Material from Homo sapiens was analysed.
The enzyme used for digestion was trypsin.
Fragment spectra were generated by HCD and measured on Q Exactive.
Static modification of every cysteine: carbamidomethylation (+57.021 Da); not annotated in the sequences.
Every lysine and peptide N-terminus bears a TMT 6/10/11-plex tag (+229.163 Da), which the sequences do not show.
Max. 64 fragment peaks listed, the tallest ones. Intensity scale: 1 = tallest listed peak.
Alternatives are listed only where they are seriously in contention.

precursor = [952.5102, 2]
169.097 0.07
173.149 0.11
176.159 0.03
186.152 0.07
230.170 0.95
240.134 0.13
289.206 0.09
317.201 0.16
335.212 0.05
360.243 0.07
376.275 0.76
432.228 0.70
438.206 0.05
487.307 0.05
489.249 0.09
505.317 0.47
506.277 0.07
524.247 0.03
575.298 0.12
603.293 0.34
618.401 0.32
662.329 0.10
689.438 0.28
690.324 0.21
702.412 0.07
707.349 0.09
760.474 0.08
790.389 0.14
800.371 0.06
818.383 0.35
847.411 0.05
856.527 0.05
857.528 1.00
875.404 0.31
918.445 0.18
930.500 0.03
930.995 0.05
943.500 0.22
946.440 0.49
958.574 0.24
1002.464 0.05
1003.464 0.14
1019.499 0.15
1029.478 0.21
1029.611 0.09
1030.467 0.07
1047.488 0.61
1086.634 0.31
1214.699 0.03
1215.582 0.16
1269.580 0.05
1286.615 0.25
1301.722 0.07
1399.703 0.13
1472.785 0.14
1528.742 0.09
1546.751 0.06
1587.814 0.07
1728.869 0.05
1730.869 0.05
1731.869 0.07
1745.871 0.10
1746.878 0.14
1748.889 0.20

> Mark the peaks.
ion	m/z
y1	376.275
y2	505.317
y3	618.401
y4	689.438
y5	760.474
y6	857.528
y7	958.574
y8	1029.611
y9	1086.634
y10	1214.699
y11	1301.722
y13	1472.785
y14	1587.814
b1	317.201
b2	432.228
b3	489.249
b4	603.293
b5	690.324
b6	818.383
b7	875.404
b8	946.440
b9	1047.488
b11	1215.582
b12	1286.615
b13	1399.703
b14	1528.742
y2-H2O	487.307
b6-H2O	800.371
b9-H2O	1029.478
b9-NH3	1030.467
b12-NH3	1269.580
a1	289.206
a4	575.298
a5	662.329
a6	790.389
a7	847.411
a8	918.445
a9	1019.499
prec-H2O++	943.500
int(PA)	169.097
int(PAA)	240.134
whole tag	230.170

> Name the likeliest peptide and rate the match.
SDGNSQGATPAAIEK
Confidence: 0.99

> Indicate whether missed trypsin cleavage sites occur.
Count: 0.

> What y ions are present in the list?
y1, y2, y3, y4, y5, y6, y7, y8, y9, y10, y11, y13 and y14.

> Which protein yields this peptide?
Collagen alpha-1(VI) chain (COL6A1, P12109), residues 943 to 957.

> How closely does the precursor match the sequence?
The error is +0.3 ppm relative to the theoretical m/z of 952.5099.